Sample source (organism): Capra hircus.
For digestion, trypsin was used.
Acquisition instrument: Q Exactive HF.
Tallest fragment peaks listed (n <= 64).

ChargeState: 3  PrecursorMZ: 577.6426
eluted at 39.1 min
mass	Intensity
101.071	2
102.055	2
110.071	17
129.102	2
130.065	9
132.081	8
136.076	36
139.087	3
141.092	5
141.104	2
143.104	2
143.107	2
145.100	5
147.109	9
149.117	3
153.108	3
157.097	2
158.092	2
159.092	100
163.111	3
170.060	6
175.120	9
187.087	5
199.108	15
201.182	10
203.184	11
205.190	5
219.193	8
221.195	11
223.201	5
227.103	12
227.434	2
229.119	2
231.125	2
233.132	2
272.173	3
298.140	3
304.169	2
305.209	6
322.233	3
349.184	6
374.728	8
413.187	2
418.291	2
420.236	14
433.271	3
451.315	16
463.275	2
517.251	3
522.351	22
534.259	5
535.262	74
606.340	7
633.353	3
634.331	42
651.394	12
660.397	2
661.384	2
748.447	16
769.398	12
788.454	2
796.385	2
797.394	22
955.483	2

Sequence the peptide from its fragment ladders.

The precursor sits at m/z 577.6426 with charge 3+, so the neutral mass is 1729.906 Da.

y ladder as read from the C-terminus, with water plus a proton (19.018) as the base:
y1 451.315: +432.297 = K(+304.21)
y2 522.351: +71.036 = A
y3 651.394: +129.043 = E
y4 748.447: +97.053 = P
Subtract the last y ion from the whole peptide (MH+): 982.47 = residues left unassigned

b series from the N-terminal end, starting value H+ (1.007):
b1 420.236: +419.229 = D with the terminal +304.21
b2 535.262: +115.026 = D
b3 634.331: +99.069 = V
b4 797.394: +163.063 = Y

Given the precursor mass, the b ion at 797.394 and the y ion at 748.447 break bonds that are 186.08 apart: W

The match is (itraq8)-DDVYWPEAK(itraq8) (calculated mass 1729.914 Da).

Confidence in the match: 0.99
Peak labels: 451.315 is y1; 522.351 is y2; 651.394 is y3; 748.447 is y4; 374.728 is y4 2+; 420.236 is b1; 535.262 is b2; 634.331 is b3; 797.394 is b4; 517.251 is b2-H2O; 606.340 is a3; 769.398 is a4; 199.108 is int(PE-CO); 227.103 is int(PE); 298.140 is int(PEA); 102.055 is imm(E); 136.076 is imm(Y); 159.092 is imm(W); 305.209 is cleaved tag